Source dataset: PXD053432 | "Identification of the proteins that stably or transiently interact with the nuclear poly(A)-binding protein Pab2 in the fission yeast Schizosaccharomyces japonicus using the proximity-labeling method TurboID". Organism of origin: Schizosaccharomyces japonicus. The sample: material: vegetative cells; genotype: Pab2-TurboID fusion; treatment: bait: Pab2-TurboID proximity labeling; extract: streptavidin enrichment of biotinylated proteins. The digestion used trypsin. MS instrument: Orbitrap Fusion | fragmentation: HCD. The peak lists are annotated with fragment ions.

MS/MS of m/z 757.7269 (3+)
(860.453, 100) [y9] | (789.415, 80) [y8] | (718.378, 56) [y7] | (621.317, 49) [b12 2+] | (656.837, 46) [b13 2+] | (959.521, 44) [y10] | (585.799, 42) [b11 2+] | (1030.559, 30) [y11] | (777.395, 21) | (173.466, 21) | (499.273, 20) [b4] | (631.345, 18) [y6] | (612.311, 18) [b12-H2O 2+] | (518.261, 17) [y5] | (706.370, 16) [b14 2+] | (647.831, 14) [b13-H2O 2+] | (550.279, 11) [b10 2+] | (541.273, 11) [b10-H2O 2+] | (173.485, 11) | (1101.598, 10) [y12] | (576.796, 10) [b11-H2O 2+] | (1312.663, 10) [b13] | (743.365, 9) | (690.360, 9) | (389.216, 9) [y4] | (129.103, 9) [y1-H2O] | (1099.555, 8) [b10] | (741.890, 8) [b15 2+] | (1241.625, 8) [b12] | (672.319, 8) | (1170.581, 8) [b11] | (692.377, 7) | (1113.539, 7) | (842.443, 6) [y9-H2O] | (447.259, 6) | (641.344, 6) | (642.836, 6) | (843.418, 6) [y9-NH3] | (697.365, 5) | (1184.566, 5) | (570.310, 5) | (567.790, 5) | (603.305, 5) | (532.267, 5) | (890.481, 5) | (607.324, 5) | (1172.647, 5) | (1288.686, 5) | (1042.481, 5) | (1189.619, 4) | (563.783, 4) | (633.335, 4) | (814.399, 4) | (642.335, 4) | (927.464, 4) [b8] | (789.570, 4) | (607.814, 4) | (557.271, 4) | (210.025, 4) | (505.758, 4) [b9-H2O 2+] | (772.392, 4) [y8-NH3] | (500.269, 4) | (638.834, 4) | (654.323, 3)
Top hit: KPLC[Carbamidomethyl]PTETTAAAAVAASLENGAK (confidence 99%)
Elemental formula: C96H163N27O34S
Precursor error: +0.5 ppm
Explained intensity: 76%
Backbone bonds with an ion: 12 of 22
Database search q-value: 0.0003
From protein: Pyruvate kinase (pyk1, B6K173)
Precursor neutral mass: 2270.159 Da
Stretches of unproven order: K1-C4, P5-T8, T9-A10, N20-K23